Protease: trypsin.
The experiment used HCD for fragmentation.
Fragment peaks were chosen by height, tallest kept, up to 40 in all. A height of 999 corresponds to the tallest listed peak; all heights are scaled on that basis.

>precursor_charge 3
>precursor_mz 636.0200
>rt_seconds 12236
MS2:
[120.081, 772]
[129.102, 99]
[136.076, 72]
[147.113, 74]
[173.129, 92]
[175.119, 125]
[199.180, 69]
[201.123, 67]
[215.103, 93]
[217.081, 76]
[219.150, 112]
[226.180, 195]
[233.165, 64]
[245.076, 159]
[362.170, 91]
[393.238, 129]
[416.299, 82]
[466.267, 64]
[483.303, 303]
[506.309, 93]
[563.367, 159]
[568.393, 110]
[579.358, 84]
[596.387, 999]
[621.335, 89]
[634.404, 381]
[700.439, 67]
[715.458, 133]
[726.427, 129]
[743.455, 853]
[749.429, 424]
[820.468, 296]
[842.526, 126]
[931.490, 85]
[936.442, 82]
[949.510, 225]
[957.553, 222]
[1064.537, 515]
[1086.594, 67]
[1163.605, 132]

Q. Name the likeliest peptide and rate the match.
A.
  (carb)-RGLLLFVDEADAFLRK [0.99]

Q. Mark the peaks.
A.
mz,ion
120.081,F immonium
129.102,y1-H2O
147.113,y1
215.103,internal VD
217.081,internal DE-CO
245.076,internal DE
362.170,internal FVD
416.299,y3
483.303,b4
563.367,y4
568.393,a5
579.358,b5-NH3
596.387,b5
634.404,y5
715.458,a6
726.427,b6-NH3
743.455,b6
749.429,y6
820.468,y7
842.526,b7
949.510,y8
957.553,b8
1064.537,y9
1086.594,b9
1163.605,y10

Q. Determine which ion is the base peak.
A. m/z: 596.387 | Ion: b5 | Description: the first 5 residues (RGLLL), charge 1+

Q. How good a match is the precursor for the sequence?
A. The error is -4.7 ppm relative to the theoretical m/z of 636.0230.

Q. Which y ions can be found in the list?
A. y1, y3, y4, y5, y6, y7, y8, y9 and y10.